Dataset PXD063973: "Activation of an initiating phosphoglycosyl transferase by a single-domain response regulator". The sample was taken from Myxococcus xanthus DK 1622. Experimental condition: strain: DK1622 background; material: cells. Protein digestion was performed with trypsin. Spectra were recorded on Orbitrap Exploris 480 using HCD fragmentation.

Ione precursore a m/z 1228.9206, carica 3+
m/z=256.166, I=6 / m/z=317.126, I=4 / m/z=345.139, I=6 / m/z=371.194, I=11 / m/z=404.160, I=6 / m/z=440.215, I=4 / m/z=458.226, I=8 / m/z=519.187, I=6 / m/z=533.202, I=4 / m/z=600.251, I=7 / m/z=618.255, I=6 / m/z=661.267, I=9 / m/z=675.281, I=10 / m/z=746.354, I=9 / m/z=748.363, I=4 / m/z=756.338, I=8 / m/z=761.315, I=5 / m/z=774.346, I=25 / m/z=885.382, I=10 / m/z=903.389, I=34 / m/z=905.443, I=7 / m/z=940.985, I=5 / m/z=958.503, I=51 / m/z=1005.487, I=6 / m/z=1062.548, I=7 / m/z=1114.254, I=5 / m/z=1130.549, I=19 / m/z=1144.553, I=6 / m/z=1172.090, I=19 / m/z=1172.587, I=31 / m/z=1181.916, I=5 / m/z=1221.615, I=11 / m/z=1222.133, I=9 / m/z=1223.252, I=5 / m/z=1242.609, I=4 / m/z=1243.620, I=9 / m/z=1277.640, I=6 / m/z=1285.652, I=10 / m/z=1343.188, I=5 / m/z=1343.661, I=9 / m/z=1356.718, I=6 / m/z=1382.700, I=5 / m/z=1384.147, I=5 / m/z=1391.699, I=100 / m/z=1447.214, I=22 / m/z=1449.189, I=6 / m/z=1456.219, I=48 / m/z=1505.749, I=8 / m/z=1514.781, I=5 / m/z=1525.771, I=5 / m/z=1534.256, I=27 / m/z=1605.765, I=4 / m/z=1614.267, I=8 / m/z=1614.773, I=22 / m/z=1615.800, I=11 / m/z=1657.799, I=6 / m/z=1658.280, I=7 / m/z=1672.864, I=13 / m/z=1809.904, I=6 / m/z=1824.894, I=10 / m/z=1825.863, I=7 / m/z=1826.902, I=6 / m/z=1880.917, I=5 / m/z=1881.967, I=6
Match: AALDSC(+57.02)GVEPDQVGYIEAHGTGTLLGDPIEMEALR
Conf.: 99%
Mods: carbamidomethylation on C6; Monoisotopic mass: 3683.7447 Da; Share of listed intensity explained: 80%; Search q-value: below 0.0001; Protein: Polyketide synthase (MXAN_4297, Q1D4F1); Species: Myxococcus xanthus; Observed mass: 3683.740 Da; Residues whose order the peaks leave open: A1-L3, G14-I16, G20-T21, G22-T23, G26-D27, P28-I29, E30-R35
Annotated peaks:
* 1391.699 = y26^2
* 958.503 = y8
* 1456.219 = y27^2
* 903.389 = b9
* 1172.587 = y22^2 M+1
* 1534.256 = y29^2
* 774.346 = b8
* 1447.214 = y27-H2O^2
* 1614.773 = y30^2 M+1
* 1172.090 = y22^2
* 1130.549 = y10
* 1672.864 = y16
* 371.194 = b4
* 1221.615 = y23^2
* 885.382 = b9-H2O
* 675.281 = b7
* 1285.652 = y24^2
* 1243.620 = y11
* 746.354 = a8
* 458.226 = b5
* 756.338 = b8-H2O
* 1505.749 = y28^2
* 1614.267 = y30^2
* 600.251 = b6-H2O
* 1809.904 = y17
* 1657.799 = y31^2
* 618.255 = b6
* 1356.718 = y12
* 1005.487 = y19^2
* 404.160 = internal-SC(+57.02)GV
* 256.166 = b3
* 1525.771 = y29-NH3^2
* 1514.781 = y14
* 1343.188 = y25^2
* 940.985 = y18^2
* 1382.700 = y26-H2O^2
* 1223.252 = precursor-NH3^3
* 748.363 = y6
* 317.126 = internal-C(+57.02)GV
* 1605.765 = y30-NH3^2
* 440.215 = b5-H2O